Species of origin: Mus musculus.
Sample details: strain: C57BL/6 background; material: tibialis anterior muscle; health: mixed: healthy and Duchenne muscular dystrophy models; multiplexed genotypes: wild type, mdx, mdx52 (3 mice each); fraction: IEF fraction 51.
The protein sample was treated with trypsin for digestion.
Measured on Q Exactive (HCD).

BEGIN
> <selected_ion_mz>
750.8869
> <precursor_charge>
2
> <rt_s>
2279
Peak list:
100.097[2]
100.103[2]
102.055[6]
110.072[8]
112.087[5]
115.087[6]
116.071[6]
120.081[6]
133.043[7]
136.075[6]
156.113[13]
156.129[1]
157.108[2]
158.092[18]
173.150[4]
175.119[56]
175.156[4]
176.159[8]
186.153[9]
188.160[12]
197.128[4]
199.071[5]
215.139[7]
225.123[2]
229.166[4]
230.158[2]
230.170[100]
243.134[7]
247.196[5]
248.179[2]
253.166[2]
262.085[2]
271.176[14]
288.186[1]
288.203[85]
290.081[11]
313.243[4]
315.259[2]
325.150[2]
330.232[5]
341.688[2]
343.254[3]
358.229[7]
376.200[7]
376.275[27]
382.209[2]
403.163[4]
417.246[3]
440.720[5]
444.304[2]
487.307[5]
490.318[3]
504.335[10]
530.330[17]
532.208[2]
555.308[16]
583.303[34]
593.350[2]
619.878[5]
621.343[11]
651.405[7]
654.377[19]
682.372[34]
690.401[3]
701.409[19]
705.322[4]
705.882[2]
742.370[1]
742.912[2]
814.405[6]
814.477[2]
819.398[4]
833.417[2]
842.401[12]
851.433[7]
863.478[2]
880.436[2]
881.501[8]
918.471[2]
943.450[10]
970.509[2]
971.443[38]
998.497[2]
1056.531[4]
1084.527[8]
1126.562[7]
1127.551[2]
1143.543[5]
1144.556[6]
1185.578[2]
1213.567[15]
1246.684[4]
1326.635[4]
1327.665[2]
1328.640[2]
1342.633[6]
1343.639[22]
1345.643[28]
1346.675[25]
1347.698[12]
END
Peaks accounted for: y1 +R 175.119; y2 +I 288.203; y3 +E 417.246; y4 +L 530.330; y6 +C[Carbamidomethyl]E 819.398; y7 +V 918.471; y10 +D[Dehydrated]GA 1143.543; b1 +[TMT6plex]-Q 358.229; b4 +D[Dehydrated]GA 583.303; b5 +V 682.372; b6 +C[Carbamidomethyl] 842.401; b7 +E 971.443; b8 +L 1084.527; b9 +E 1213.567; y1-H2O 157.108; y1-NH3 158.092; y2-NH3 271.176; a1 330.232; a4 555.308; a5 654.377; a6 814.405; a7 943.450; a8 1056.531; a9 1185.578; p-NH3++ 742.370; internal D[Dehydrated]GAV 325.150; internal C[Carbamidomethyl]EL 403.163; internal C[Carbamidomethyl]ELE 532.208; imm E 102.055; imm R-NH3 112.087; imm C(cam) 133.043; intact tag 230.170; y10 isotope 1144.556
Candidate peptides:
- [TMT6plex]-QD[Dehydrated]GAVC[Carbamidomethyl]ELEIR (prob. 0.85)
Monoisotopic mass: 1499.7605 Da
Precursor error: -0.8 ppm
Share of listed intensity explained: 58%
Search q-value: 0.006
Source protein: Obscurin (Obscn, A2AAJ9)
Measured neutral mass: 1499.759 Da
Stretches of unproven order: D2-A4